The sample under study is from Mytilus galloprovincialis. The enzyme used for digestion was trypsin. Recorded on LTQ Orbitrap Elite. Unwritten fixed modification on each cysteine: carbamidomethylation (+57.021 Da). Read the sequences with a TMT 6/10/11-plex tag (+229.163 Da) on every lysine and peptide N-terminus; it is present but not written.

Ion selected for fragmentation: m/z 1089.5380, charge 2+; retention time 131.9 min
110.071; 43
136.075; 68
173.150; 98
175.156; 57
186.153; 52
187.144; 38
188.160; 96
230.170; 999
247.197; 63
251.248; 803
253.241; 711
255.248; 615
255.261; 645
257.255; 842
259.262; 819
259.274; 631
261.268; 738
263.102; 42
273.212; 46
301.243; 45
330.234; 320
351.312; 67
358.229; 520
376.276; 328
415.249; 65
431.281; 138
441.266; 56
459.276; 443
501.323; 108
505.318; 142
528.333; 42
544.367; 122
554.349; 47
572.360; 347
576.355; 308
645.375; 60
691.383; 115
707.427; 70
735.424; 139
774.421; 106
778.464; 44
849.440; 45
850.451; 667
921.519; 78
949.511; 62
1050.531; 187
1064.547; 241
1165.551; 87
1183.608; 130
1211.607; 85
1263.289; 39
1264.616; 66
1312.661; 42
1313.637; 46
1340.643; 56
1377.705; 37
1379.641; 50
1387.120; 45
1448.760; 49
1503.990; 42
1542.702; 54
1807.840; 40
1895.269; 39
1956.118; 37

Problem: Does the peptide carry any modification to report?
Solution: Yes. What should be reported: oxidation on M10.

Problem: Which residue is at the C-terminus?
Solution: That is lysine (K).

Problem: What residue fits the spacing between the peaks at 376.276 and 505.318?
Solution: The residue matching the gap of 129.042 is glutamate (E), residue mass 129.043.

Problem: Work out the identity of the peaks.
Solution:
- y1 +K, 376.276
- y2 +E, 505.318
- y3 +A, 576.355
- y4 +D, 691.383
- b1 +Q, 358.229
- b2 +T, 459.276
- b3 +L, 572.360
- b4 +Y, 735.424
- b5 +D, 850.451
- b6 +V, 949.511
- b7 +D, 1064.547
- b8 +F, 1211.607
- y5-CH4SO, 774.421
- y7-CH4SO, 1050.531
- y8-CH4SO, 1165.551
- b2-H2O, 441.266
- b3-H2O, 554.349
- a1, 330.234
- a2, 431.281
- a3, 544.367
- a4, 707.427
- a6, 921.519
- Y immonium, 136.075
- tag ion, 230.170

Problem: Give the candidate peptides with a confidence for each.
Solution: QTLYDVDFEM[Oxidation]DAEK, very high

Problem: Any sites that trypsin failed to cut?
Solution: There are none.

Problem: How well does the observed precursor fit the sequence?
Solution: The mass error is +0.5 ppm, as the calculated m/z is 1089.5375.

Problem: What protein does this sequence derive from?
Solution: VWFD domain-containing protein (MGAL_10B092382A, A0A8B6HNF8), residues 1861 to 1874 (other genes whose proteins hold it: 1).

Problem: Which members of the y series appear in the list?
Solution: y1, y2, y3 and y4.